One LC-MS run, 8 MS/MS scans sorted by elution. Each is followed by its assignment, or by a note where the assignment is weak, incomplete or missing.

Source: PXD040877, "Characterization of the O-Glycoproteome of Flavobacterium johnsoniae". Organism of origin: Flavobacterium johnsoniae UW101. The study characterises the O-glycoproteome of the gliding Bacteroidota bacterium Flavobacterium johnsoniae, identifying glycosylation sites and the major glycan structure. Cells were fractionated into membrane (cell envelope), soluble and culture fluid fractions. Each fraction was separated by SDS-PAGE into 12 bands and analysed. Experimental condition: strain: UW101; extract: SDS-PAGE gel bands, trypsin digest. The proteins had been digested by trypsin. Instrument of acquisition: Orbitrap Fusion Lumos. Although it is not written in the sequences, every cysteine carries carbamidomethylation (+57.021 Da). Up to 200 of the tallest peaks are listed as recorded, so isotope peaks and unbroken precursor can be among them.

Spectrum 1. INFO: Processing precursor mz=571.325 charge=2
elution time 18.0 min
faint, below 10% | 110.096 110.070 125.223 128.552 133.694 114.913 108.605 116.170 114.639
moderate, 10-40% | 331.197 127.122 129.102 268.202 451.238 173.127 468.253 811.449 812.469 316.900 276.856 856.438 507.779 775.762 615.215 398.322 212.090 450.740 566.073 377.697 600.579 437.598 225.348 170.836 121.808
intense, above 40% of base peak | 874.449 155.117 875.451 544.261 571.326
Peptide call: (+26)-KLPTAHHPSK
P(correct): 0.30
Runners-up: nothing close
Interpreted peaks:
- y8, 874.449
- b1, 155.117
- y8 isotope, 875.451
- internal PTAHH, 544.261
- p^2, 571.326
- y3, 331.197
- a1, 127.122
- y1-H2O, 129.102
- b2, 268.202
- y4-NH3, 451.238
- y4, 468.253
- b7, 811.449
- y8-H2O, 856.438
- Imm-H, 110.070

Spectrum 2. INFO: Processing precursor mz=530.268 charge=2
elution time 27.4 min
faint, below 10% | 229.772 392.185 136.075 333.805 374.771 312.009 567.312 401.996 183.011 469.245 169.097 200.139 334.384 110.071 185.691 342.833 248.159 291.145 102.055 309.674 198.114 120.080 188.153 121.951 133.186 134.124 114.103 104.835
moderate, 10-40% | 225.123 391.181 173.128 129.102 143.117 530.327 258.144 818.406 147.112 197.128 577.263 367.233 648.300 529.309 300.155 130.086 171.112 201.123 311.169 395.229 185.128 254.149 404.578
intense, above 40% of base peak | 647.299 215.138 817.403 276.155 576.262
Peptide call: ELGLAGQN(deam)EK
P(correct): 0.99
Runners-up: nothing close
Modified residues: deamidation on N8 | Matched intensity: 67% | Backbone bonds with an ion: 7 of 9
Interpreted peaks:
- y6, 647.299
- a2, 215.138
- y8, 817.403
- y2, 276.155
- y5, 576.262
- b2-H2O, 225.123
- y3, 391.181
- y1-H2O, 129.102
- internal LG-CO, 143.117
- y2-H2O, 258.144
- y8 isotope, 818.406
- y1, 147.112
- y5 isotope, 577.263
- y6 isotope, 648.300
- b3, 300.155
- y1-NH3, 130.086
- internal LG, 171.112
- b4-H2O, 395.229
- internal LA, 185.128
- y3 isotope, 392.185
- a1, 102.055

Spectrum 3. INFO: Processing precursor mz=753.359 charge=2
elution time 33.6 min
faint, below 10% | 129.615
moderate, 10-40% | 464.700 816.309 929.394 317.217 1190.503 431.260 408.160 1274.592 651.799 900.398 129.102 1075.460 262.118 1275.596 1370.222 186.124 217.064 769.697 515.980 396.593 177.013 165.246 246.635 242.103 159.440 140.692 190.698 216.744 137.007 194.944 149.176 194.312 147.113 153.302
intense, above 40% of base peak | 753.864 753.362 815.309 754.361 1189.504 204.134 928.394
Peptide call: M(ox)S(-h2o)GGGAGGGGQIFNIGK
P(correct): 0.40
Runners-up: nothing close
Interpreted peaks:
- p^2 isotope, 753.864
- p^2, 753.362
- b11, 815.309
- p^2 2nd isotope, 754.361
- b14, 1189.504
- y2, 204.134
- b12, 928.394
- b11 isotope, 816.309
- b12 isotope, 929.394
- y3, 317.217
- b14 isotope, 1190.503
- y4, 431.260
- a12, 900.398
- y1-H2O, 129.102
- b13, 1075.460
- internal FN, 262.118
- y2-H2O, 186.124
- b2, 217.064
- y1, 147.113

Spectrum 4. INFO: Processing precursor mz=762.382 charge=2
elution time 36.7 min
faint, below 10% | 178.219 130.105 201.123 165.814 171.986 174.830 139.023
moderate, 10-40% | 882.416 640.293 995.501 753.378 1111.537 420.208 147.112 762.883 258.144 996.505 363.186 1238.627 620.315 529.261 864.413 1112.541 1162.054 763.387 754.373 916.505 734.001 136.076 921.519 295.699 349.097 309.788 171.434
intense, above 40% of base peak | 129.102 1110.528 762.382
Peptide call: N(deam)GLKDIELGYGSEK
P(correct): 0.90
Runners-up: nothing close
Modified residues: deamidation on N1 | Matched intensity: 78% | Backbone bonds with an ion: 9 of 13
Interpreted peaks:
- y1-H2O, 129.102
- y10, 1110.528
- p^2, 762.382
- y8, 882.416
- y6, 640.293
- y9, 995.501
- y7, 753.378
- y10 isotope, 1111.537
- y4, 420.208
- y1, 147.112
- p^2 isotope, 762.883
- a3, 258.144
- y9 isotope, 996.505
- y3, 363.186
- y11, 1238.627
- b5, 529.261
- y8-H2O, 864.413
- y10 2nd isotope, 1112.541
- p^2 2nd isotope, 763.387
- Imm-Y, 136.076
- y1-H2O isotope, 130.105

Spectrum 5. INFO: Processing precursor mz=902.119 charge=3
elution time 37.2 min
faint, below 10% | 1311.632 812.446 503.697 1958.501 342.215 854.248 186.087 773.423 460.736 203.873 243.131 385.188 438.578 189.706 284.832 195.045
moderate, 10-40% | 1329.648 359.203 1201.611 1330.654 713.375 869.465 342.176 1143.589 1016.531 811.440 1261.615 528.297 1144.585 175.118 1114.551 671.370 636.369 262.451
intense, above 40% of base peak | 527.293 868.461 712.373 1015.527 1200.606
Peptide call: NKVTEVNNGTGFIEGGAFGVGQPAPSR isolated at M+1
P(correct): 0.99
Runners-up: nothing close
Modified residues: none | Matched intensity: 87% | Backbone bonds with an ion: 14 of 26
Interpreted peaks:
- y5, 527.293
- y9, 868.461
- y7, 712.373
- y10, 1015.527
- y13, 1200.606
- y14, 1329.648
- y3, 359.203
- y13 isotope, 1201.611
- y14 isotope, 1330.654
- y7 isotope, 713.375
- y9 isotope, 869.465
- y3-NH3, 342.176
- y12, 1143.589
- y10 isotope, 1016.531
- y8, 811.440
- b12, 1261.615
- y5 isotope, 528.297
- y12 isotope, 1144.585
- y1, 175.118
- b11, 1114.551
- b6, 671.370
- y14-H2O, 1311.632
- y8 isotope, 812.446
- b3, 342.215
- internal GQ, 186.087
- internal IE, 243.131

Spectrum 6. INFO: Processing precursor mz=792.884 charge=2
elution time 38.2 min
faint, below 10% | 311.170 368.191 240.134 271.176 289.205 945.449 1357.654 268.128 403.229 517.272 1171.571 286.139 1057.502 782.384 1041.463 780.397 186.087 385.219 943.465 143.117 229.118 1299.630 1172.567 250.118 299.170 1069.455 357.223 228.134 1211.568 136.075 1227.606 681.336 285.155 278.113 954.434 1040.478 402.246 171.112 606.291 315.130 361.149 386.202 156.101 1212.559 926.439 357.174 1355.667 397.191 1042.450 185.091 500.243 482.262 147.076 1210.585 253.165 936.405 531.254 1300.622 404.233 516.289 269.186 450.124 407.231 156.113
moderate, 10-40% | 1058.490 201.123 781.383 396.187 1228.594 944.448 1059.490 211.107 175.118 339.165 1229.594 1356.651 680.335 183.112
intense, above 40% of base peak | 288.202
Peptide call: EVGAGLNYTYNN(deam)LR
P(correct): 0.98
Runners-up: nothing close
Modified residues: deamidation on N12 | Matched intensity: 83% | Backbone bonds with an ion: 12 of 13
Interpreted peaks:
- y2, 288.202
- y8, 1058.490
- a2, 201.123
- y6, 781.383
- b5-H2O, 396.187
- y10, 1228.594
- y7, 944.448
- y8 isotope, 1059.490
- b2-H2O, 211.107
- y1, 175.118
- b4-H2O, 339.165
- y10 isotope, 1229.594
- y12, 1356.651
- y5, 680.335
- y2-NH3, 271.176
- y2 isotope, 289.205
- y7 isotope, 945.449
- y12 isotope, 1357.654
- b3-H2O, 268.128
- y3, 403.229
- y4, 517.272
- y9, 1171.571
- b3, 286.139
- y6 isotope, 782.384
- y8-NH3, 1041.463
- internal GAG, 186.087
- y3-H2O, 385.219
- internal GL-CO, 143.117
- b2, 229.118
- y11, 1299.630
- y9 isotope, 1172.567
- internal NY-CO, 250.118
- internal GAGL, 299.170
- internal LN, 228.134
- y10-NH3, 1211.568
- Imm-Y, 136.075
- y5 isotope, 681.336
- internal GLN, 285.155
- internal NY, 278.113
- y8-H2O, 1040.478
- internal GL, 171.112
- y10-NH3^2, 606.291
- y3-NH3, 386.202
- y7-H2O, 926.439
- b4, 357.174
- b5-H2O isotope, 397.191
- y4-NH3, 500.243
- y10-H2O, 1210.585
- y11 isotope, 1300.622
- y3 isotope, 404.233

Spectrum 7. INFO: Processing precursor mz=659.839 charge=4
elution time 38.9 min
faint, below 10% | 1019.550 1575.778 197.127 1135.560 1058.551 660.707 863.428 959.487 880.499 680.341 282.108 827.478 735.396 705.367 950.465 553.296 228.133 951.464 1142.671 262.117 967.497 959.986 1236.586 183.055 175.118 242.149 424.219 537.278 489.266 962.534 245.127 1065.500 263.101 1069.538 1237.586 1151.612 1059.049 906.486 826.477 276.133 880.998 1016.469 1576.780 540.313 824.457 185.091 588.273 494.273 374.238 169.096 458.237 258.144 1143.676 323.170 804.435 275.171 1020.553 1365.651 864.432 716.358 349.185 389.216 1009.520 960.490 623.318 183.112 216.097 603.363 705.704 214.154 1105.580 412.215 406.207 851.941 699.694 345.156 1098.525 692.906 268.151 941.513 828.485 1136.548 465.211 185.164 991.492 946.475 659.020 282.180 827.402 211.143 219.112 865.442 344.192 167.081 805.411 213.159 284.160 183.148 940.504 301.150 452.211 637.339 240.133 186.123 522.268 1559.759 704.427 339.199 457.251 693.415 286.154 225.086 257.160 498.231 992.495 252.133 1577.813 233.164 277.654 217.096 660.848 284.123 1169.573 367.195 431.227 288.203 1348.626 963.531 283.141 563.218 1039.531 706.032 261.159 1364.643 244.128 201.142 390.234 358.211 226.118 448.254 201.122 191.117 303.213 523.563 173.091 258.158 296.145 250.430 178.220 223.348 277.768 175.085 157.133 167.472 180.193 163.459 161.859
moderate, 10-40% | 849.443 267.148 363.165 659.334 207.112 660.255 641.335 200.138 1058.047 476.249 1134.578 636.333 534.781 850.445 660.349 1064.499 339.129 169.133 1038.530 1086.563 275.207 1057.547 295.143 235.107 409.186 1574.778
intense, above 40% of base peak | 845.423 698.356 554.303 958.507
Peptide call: FFN(deam)LPVSQKPIQTANSFYYDKK
P(correct): 0.60
Runners-up: FFNLPVSQKPIQTANSFYYDKK isolated at M+1 (0.20); FFNLPVSQ(deam)KPIQTANSFYYDKK (0.05)
Interpreted peaks (first sequence):
- y6-H2O, 845.423
- y5-H2O, 698.356
- a2, 267.148
- y18^2 isotope, 1058.047
- y8, 1064.499
- y2, 275.207
- y18^2, 1057.547
- b2, 295.143
- y13, 1574.778
- y13 isotope, 1575.778
- y18^2 2nd isotope, 1058.551
- y6, 863.428
- y16^2, 959.487
- y18^3, 705.367
- y7, 950.465
- y4, 553.296
- y7 isotope, 951.464
- y16^2 isotope, 959.986
- y10, 1236.586
- y8 isotope, 1065.500
- y10 isotope, 1237.586
- y18^2 3rd isotope, 1059.049
- y13 2nd isotope, 1576.780
- internal PVSQK, 540.313
- y6 isotope, 864.432
- y5, 716.358
- y16^2 2nd isotope, 960.490
- y18^3 isotope, 705.704
- y19-NH3^2, 1105.580
- internal PVSQ, 412.215
- y14^2, 851.941
- a2 isotope, 268.151
- y6 2nd isotope, 865.442
- internal SQK, 344.192
- internal PVS, 284.160
- internal QTA, 301.150
- internal PIQ, 339.199
- internal QTA-H2O, 283.141
- y18^3 2nd isotope, 706.032
- y11, 1364.643
- y3, 390.234
- b2 isotope, 296.145

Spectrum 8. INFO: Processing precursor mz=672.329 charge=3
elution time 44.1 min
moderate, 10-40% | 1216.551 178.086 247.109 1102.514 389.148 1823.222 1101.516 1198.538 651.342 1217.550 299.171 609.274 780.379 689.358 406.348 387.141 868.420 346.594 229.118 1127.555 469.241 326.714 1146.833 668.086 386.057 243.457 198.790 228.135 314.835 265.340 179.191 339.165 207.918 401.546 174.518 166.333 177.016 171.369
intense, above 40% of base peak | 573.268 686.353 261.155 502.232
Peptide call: ME(me)NLALIDSFSEFKDNK
P(correct): 0.80
Runners-up: nothing close
Interpreted peaks:
- b5, 573.268
- b6, 686.353
- y2, 261.155
- b4, 502.232
- y10, 1216.551
- a2, 247.109
- y9 isotope, 1102.514
- b3, 389.148
- y9, 1101.516
- y10-H2O, 1198.538
- y5, 651.342
- y10 isotope, 1217.550
- internal NLA, 299.171
- y6, 780.379